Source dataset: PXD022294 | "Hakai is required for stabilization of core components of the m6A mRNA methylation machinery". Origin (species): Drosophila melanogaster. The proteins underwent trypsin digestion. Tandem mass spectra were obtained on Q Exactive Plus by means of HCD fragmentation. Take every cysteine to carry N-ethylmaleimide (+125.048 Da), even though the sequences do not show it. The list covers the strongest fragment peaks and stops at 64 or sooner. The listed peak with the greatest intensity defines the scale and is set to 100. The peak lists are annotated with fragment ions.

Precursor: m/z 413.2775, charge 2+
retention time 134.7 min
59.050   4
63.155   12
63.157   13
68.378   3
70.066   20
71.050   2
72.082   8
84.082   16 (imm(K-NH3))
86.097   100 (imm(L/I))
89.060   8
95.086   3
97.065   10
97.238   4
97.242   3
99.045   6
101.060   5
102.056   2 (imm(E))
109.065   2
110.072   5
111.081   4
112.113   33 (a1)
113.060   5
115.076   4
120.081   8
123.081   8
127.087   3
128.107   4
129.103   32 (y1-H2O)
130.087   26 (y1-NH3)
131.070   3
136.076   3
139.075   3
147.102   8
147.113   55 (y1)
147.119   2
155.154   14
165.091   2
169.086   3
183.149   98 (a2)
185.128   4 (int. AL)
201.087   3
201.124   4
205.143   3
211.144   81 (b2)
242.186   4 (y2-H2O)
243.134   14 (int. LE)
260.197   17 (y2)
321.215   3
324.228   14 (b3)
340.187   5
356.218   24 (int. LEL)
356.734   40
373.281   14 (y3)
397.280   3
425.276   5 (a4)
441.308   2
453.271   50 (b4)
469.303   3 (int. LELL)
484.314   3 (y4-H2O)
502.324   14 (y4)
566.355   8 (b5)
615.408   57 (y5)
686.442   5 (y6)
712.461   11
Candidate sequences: {"(+26)-LALELLK": "good, 90%"}
Mods: an acetaldehyde adduct on the N-terminus
Theoretical neutral mass: 824.5371 Da
Backbone bonds with an ion: 6 of 6
Neutral mass: 824.540 Da
Order not fixed by the main ion series: none